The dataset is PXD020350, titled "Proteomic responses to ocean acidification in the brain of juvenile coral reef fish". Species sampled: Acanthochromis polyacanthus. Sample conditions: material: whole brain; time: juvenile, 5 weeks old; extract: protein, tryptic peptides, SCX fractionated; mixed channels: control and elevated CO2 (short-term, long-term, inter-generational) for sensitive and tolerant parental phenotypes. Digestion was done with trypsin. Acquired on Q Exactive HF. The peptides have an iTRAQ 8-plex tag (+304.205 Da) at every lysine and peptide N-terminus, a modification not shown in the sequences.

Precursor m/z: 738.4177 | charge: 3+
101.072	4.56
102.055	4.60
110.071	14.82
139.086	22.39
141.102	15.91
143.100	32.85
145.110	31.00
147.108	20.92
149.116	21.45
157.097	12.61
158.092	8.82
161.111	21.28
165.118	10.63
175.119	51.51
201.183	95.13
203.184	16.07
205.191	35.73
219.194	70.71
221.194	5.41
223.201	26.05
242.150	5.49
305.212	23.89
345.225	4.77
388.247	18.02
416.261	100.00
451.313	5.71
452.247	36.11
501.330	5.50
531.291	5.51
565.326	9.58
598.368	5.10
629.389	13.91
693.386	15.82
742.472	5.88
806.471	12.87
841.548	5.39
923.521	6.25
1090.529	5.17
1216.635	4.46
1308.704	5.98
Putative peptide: M[Oxidation]LQLVEESKDAGIR - high, 99%
Chemical formula: C81[13C]14H165N25[15N]2O30S
Calculated monoisotopic mass: 2212.2347 Da
Error: -1.5 ppm
Share of listed intensity explained: 39%
Observed mass: 2212.231 Da
Order not fixed by the main ion series: E6-K9, G12-I13
Ion assignments:
101.072	4.56 (Imm-Q)
102.055	4.60 (Imm-E)
110.071	14.82 (?)
139.086	22.39 (?)
141.102	15.91 (?)
143.100	32.85 (?)
145.110	31.00 (?)
147.108	20.92 (?)
149.116	21.45 (?)
157.097	12.61 (?)
158.092	8.82 (y1-NH3)
161.111	21.28 (?)
165.118	10.63 (?)
175.119	51.51 (y1)
201.183	95.13 (?)
203.184	16.07 (?)
205.191	35.73 (?)
219.194	70.71 (?)
221.194	5.41 (?)
223.201	26.05 (?)
242.150	5.49 (int(AGI))
305.212	23.89 (intact tag)
345.225	4.77 (y3)
388.247	18.02 (?)
416.261	100.00 (y4)
451.313	5.71 (?)
452.247	36.11 (b1)
501.330	5.50 (b2-CH4SO)
531.291	5.51 (y5)
565.326	9.58 (b2)
598.368	5.10 (?)
629.389	13.91 (b3-CH4SO)
693.386	15.82 (b3)
742.472	5.88 (b4-CH4SO)
806.471	12.87 (b4)
841.548	5.39 (b5-CH4SO)
923.521	6.25 (?)
1090.529	5.17 (?)
1216.635	4.46 (?)
1308.704	5.98 (y9)